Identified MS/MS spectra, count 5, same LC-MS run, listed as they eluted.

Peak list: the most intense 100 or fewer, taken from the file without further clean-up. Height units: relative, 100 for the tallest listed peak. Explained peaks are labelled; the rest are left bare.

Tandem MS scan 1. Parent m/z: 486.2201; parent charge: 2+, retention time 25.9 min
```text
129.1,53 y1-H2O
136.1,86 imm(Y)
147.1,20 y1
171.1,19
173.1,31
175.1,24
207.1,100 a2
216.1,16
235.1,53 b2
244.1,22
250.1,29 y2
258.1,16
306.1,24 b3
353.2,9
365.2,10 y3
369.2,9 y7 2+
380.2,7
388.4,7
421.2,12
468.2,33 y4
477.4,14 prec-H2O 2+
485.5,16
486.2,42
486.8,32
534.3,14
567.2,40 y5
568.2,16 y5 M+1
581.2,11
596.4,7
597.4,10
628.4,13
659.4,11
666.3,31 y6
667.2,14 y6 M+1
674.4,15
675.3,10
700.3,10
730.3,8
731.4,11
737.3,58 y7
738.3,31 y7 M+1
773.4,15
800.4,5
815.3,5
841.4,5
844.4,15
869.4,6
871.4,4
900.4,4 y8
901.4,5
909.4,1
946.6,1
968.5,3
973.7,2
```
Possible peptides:
1. AYAVVCDCK (prob. 0.90)
Measured neutral mass: 970.426 Da

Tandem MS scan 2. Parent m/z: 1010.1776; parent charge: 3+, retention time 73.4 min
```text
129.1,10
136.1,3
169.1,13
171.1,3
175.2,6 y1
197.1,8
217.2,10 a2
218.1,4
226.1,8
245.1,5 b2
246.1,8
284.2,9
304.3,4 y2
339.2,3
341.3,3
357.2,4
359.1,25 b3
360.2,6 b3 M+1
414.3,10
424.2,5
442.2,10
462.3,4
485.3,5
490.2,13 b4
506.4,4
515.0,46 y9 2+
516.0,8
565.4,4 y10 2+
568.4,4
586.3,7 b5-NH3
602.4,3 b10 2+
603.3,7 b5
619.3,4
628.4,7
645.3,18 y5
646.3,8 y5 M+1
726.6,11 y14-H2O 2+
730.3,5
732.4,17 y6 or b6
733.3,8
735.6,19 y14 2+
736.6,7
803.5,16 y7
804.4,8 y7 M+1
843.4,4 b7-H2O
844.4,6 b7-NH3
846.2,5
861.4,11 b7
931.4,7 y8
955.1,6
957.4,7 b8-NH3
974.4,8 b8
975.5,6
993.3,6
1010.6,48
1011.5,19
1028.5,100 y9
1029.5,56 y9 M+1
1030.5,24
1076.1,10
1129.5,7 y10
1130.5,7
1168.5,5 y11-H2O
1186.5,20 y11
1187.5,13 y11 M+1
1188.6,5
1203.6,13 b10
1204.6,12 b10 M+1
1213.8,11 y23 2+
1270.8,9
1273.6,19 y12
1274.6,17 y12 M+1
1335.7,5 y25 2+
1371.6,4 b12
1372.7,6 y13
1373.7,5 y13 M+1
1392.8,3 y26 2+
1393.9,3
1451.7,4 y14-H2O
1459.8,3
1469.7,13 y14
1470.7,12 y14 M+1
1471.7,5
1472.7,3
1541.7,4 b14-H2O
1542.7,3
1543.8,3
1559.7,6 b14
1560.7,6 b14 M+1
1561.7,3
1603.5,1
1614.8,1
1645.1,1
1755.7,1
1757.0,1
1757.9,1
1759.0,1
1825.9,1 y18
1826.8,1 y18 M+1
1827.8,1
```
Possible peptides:
1. IMNMIEEIKTPASTPVSGTPQASPMIER (prob. 0.99)
Mods: none; Measured neutral mass: 3027.511 Da

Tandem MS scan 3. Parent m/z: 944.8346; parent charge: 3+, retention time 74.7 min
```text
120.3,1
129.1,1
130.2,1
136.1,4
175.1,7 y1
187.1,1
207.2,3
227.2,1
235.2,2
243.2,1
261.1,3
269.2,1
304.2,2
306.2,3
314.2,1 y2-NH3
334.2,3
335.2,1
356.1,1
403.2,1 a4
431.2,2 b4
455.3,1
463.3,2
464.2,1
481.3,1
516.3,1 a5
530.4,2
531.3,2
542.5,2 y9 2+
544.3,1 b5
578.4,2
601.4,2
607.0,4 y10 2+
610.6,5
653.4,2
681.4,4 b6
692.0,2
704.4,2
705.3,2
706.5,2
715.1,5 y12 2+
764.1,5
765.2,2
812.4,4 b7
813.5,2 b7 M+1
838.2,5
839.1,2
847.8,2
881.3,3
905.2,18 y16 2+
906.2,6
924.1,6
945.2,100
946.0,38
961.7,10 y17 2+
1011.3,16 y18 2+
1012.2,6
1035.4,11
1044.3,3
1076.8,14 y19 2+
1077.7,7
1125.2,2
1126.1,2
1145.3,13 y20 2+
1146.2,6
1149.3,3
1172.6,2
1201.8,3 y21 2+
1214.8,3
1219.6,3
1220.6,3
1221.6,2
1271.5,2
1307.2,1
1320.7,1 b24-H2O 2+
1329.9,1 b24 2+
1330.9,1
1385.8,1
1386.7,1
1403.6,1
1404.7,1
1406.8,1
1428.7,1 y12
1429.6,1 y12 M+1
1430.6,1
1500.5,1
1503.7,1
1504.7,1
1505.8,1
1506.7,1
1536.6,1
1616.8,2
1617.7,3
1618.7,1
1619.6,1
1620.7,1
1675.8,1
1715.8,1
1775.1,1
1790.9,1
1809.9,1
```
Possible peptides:
1. GLMELHMVLPAPDTDEKNGLNLLRR (prob. 0.90)
Mods: none; Measured neutral mass: 2831.482 Da

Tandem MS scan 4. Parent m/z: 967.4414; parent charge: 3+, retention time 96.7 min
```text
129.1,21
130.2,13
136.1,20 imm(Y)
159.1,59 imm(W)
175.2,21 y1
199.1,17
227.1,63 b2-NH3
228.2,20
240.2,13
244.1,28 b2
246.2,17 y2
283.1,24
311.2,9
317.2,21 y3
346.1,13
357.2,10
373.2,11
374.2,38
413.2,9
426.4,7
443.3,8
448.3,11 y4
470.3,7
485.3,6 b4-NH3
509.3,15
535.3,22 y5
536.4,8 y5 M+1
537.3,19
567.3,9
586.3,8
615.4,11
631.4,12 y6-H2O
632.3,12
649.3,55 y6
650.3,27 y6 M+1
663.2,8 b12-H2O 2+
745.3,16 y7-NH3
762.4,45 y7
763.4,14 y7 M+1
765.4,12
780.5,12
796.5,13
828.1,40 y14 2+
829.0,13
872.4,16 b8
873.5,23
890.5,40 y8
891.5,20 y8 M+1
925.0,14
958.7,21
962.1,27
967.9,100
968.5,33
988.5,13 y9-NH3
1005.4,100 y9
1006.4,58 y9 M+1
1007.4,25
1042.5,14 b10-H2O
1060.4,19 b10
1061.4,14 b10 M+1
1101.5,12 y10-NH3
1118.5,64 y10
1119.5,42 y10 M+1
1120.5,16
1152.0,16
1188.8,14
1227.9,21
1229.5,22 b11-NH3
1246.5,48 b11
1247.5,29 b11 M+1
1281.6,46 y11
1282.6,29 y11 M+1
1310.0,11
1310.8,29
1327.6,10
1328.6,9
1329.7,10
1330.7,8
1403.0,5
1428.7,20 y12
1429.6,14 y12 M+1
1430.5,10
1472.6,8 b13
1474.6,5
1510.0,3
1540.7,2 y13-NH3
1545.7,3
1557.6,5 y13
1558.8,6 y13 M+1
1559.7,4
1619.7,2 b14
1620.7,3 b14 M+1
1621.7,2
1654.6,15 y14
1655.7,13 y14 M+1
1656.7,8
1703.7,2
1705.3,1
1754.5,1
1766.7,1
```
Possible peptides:
1. DQEENKGATSWPEFYIDQLNSMAAR (prob. 0.99)
Mods: none; Measured neutral mass: 2899.302 Da

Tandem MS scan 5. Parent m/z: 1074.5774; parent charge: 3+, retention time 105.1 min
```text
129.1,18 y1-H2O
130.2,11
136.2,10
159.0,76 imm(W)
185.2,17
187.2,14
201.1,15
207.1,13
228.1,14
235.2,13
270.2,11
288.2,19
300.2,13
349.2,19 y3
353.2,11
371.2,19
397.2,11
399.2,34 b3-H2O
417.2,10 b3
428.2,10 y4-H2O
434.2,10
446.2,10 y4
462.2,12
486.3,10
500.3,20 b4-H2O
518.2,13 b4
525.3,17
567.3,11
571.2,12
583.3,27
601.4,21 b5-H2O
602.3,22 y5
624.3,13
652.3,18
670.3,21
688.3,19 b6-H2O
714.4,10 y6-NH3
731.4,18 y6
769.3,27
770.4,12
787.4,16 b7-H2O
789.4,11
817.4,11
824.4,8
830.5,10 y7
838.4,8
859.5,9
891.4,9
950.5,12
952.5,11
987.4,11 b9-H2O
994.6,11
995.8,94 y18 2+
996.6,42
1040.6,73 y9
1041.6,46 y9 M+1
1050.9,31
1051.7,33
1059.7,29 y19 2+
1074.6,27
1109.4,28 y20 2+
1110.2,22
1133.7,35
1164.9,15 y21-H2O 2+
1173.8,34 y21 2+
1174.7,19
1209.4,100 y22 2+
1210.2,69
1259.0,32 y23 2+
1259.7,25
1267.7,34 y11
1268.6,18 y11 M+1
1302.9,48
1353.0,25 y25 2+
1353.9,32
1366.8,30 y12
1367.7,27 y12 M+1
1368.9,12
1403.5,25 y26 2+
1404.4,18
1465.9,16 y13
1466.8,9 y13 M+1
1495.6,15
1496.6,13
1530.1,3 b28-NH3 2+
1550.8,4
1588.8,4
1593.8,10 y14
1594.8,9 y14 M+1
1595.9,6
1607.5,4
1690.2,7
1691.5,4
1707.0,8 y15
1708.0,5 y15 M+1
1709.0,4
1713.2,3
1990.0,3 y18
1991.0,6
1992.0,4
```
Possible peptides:
1. ETWTTSVAEVQPSVLQVVNLPLVERPVCK (prob. 0.90)
Measured neutral mass: 3220.710 Da

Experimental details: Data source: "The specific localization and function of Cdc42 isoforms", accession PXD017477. This one is from Homo sapiens. GFP-Trap pull-down from transfected HEK cell lysates, on-bead trypsin/LysC digestion, C18 StageTip desalting; nanoLC C18 50 cm, 100 min gradient, Orbitrap Fusion with HCD and ion-trap MS/MS; Sequest HT/Proteome Discoverer search results (.msf). Sample conditions: strain: HEK; material: cell lysate; extract: GFP-Trap immunoprecipitation, on-bead trypsin/LysC digest; time: 2 days after transfection. Digestion: trypsin. Instrument = Orbitrap Fusion; fragmentation = HCD. MS2 resolution: low (0.5 m/z tolerance).